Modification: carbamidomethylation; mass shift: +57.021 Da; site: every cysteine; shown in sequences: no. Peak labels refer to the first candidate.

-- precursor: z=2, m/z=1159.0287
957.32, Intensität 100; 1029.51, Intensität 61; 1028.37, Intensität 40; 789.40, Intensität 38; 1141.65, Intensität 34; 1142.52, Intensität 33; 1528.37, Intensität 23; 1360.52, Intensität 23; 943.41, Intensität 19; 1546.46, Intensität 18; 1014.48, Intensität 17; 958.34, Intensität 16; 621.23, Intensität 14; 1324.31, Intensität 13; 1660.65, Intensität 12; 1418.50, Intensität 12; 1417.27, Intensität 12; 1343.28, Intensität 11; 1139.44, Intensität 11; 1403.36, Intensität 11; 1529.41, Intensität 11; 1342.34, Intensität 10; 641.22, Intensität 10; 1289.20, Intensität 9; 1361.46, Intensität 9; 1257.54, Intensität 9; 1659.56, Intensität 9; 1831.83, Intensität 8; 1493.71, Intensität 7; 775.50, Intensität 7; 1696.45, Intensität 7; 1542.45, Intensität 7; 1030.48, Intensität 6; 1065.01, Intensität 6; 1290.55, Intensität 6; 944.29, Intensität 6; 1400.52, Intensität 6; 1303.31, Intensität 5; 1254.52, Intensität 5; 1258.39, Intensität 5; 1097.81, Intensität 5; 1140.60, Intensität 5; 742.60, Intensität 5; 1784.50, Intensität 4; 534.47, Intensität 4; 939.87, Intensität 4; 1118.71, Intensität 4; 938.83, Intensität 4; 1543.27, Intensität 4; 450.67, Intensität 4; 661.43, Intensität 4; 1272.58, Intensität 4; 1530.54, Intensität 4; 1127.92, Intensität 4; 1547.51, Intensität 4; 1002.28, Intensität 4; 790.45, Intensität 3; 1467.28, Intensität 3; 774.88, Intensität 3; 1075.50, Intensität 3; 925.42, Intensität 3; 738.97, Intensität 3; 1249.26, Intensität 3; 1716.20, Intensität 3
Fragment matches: 621.23 (y5) | 641.22 (b7-NH3) | 789.40 (y7) | 790.45 (y7 M+1) | 957.32 (y9) | 958.34 (y9 M+1) | 1028.37 (y10) | 1029.51 (y19 2+) | 1065.01 (y20 2+) | 1139.44 (y11-NH3) | 1140.60 (y11-NH3 M+1) | 1257.54 (y12) | 1258.39 (y12 M+1) | 1272.58 (b12-NH3) | 1289.20 (b12) | 1342.34 (b13-H2O) | 1343.28 (b13-NH3) | 1360.52 (b13) | 1361.46 (b13 M+1) | 1400.52 (y13-NH3) | 1417.27 (y13) | 1528.37 (b15 or y14-H2O) | 1546.46 (y14) | 1547.51 (y14 M+1) | 1659.56 (y15) | 1831.83 (y17)
Best match: STAPETAIECTQAPAPASEDE[Methyl]K
Match probability: 0.55
Other candidates: STAPETAIECTQAPAPASE[Methyl]DEK - 0.25; STAPETAIECTQAPAPASED[Methyl]EK - 0.10
Localization is not certain.
From protein: Chromodomain-helicase-DNA-binding protein 4 (CHD4, Q14839)
Position in protein: 1585-1606

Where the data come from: The sample was sourced from Homo sapiens. Recorded for this sample: strain: MCF-7; material: cells; extract: immunoprecipitate, in-gel trypsin digest. Protease used: trypsin. Low-resolution MS/MS; allow 0.5 m/z on fragment masses.